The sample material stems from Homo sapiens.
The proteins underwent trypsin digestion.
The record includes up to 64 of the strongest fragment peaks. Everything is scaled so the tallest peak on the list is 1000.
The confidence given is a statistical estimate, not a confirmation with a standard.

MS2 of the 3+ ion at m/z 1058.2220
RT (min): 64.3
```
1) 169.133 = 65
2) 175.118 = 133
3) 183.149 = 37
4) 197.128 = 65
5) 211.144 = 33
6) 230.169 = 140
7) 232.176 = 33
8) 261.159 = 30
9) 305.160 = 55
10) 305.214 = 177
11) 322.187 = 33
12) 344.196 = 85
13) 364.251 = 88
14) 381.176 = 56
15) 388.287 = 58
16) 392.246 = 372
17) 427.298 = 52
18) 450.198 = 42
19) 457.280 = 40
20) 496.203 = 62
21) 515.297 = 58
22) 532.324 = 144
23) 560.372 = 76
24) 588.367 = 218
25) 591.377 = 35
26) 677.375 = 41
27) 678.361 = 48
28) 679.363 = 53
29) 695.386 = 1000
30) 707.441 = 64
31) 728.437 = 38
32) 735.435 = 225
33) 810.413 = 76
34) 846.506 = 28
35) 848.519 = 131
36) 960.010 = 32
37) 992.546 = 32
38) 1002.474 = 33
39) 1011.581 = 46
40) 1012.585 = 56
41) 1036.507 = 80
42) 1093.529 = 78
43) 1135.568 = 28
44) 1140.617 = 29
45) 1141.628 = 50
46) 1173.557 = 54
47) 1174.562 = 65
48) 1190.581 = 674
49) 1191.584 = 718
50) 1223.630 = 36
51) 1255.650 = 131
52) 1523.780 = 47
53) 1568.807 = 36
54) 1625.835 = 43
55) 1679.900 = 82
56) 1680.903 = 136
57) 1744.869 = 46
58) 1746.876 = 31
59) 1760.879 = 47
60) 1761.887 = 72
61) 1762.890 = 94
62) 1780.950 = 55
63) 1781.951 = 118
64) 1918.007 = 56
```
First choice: (+304.21)-SPVFLYEDHTGK(+304.21)PGPEDYPLFR
Match confidence: 0.99
Mods: a TMTpro tag on the N-terminus and a TMTpro tag on K12
Molecular formula: C136[13C]14H220N30[15N]4O41
Theoretical neutral mass: 3171.6526 Da
Explained intensity: 83%
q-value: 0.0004
Organism: Homo sapiens
Measured neutral mass: 3171.644 Da
Stretches of unproven order: P2-V3, G11-K12, P15-E16, P19-L20
Peaks accounted for: internal PV-CO = 169.133 | y1+ = 175.118 | internal PL-CO = 183.149 | internal PV = 197.128 | internal PL = 211.144 | internal FL = 261.159 | y2-NH3+ = 305.160 | tag ion = 305.214 | y2+ = 322.187 | internal PVF = 344.196 | a1+ = 364.251 | internal PGPE = 381.176 | b1+ = 392.246 | internal PVFL = 457.280 | internal PGPED = 496.203 | y4-NH3+ = 515.297 | y4+ = 532.324 | a3+ = 560.372 | b3+ = 588.367 | internal TGK(+304.21) = 591.377 | y5-NH3+ = 678.361 | y5+ = 695.386 | a4+ = 707.441 | internal HTGK(+304.21) = 728.437 | b4+ = 735.435 | y6+ = 810.413 | b5+ = 848.519 | b6+ = 1011.581 | b6+ isotope = 1012.585 | y8+ = 1036.507 | y9+ = 1093.529 | b7+ = 1140.617 | y10-NH3+ = 1173.557 | y10-NH3+ isotope = 1174.562 | y10+ = 1190.581 | y10+ isotope = 1191.584 | b8+ = 1255.650 | y12+ = 1679.900 | y12+ isotope = 1680.903 | y13+ = 1780.950 | y14+ = 1918.007